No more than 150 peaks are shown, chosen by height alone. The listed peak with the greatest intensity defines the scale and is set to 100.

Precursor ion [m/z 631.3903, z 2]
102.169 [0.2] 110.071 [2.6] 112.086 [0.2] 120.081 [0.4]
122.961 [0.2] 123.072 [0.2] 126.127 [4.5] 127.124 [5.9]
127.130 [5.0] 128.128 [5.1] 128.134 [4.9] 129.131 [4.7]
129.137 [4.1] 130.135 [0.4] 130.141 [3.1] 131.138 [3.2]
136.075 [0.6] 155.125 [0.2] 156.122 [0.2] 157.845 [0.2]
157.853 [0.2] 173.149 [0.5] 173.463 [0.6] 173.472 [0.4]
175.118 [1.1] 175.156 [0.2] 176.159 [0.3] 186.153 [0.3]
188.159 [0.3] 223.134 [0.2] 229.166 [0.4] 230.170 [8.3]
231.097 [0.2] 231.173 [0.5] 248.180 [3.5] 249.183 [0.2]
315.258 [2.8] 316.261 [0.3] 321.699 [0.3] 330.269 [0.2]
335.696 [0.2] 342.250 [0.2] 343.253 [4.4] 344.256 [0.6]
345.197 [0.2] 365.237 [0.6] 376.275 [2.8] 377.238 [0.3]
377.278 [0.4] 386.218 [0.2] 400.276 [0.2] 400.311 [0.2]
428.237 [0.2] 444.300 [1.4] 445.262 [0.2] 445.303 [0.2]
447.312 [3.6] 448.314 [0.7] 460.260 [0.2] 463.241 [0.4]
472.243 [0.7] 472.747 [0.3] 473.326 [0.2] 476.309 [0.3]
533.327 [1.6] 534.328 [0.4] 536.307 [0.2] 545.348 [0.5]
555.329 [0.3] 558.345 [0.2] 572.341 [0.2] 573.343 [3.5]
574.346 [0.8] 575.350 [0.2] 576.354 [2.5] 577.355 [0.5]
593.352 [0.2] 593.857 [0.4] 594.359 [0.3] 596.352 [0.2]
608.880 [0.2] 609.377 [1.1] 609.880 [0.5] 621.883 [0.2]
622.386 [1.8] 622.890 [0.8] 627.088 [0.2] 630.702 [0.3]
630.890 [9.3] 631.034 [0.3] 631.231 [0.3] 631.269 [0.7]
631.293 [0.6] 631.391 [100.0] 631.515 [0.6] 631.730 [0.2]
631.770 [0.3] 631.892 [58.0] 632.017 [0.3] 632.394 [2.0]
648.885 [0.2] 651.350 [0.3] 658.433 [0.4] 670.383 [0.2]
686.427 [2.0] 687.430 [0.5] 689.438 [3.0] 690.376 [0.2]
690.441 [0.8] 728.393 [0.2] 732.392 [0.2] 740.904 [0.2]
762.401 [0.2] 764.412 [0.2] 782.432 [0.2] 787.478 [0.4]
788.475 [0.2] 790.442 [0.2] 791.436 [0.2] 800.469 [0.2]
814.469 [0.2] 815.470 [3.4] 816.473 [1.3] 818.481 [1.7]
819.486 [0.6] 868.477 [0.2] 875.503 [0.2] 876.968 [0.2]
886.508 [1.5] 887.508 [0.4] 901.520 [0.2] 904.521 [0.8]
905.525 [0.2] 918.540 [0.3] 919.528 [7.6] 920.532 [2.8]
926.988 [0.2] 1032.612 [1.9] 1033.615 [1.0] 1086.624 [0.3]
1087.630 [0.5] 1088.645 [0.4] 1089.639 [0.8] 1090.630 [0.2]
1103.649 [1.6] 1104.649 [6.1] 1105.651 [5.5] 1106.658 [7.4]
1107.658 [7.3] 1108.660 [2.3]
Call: [+229.1629]-ITELEAK[+229.1629]
Probability correct: 99%
Mods: a TMT 6/10/11-plex tag on the N-terminus and a TMT 6/10/11-plex tag on K7
Theoretical neutral mass: 1260.7695 Da
Precursor mass error: -2.7 ppm
Intensity explained: 60%
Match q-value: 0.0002
Protein's organism: Chaetomium thermophilum
Residues the ladder does not order: none
Annotated peaks:
126.127 → tag reporter
127.124 → tag reporter
127.130 → tag reporter
128.128 → tag reporter
128.134 → tag reporter
129.131 → tag reporter
129.137 → tag reporter
130.135 → tag reporter
130.141 → tag reporter
131.138 → tag reporter
230.170 → cleaved tag
231.097 → int(TE)
231.173 → cleaved tag M+1
315.258 → a1
316.261 → a1 M+1
343.253 → b1
344.256 → b1 M+1
376.275 → y1
377.278 → y1 M+1
444.300 → b2
445.303 → b2 M+1
447.312 → y2
448.314 → y2 M+1
545.348 → a3
555.329 → b3-H2O
558.345 → y3-H2O
573.343 → b3
574.346 → b3 M+1
575.350 → b3 M+2
576.354 → y3
577.355 → y3 M+1
622.386 → precursor-H2O 2+
622.890 → precursor-H2O 2+ M+1
631.391 → precursor 2+
658.433 → a4
686.427 → b4
687.430 → b4 M+1
689.438 → y4
690.441 → y4 M+1
787.478 → a5
788.475 → a5 M+1
800.469 → y5-H2O
815.470 → b5
816.473 → b5 M+1
818.481 → y5
819.486 → y5 M+1
886.508 → b6
887.508 → b6 M+1
901.520 → y6-H2O
919.528 → y6
920.532 → y6 M+1

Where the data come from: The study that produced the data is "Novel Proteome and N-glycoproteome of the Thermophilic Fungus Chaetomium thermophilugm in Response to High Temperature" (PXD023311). In terms of species, the sample is from Thermochaetoides thermophila. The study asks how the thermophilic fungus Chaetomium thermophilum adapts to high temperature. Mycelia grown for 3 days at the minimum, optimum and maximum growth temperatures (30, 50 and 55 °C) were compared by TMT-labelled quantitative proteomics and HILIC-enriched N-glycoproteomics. Experimental condition: strain: CGMCC 3.17990; material: mycelium; medium: CCM medium; time: 3 days growth; temperature: 30, 50 and 55 °C mixed in one TMT set; fraction: 14. Proteins were digested with trypsin. MS/MS on Q Exactive Plus, fragmentation by HCD.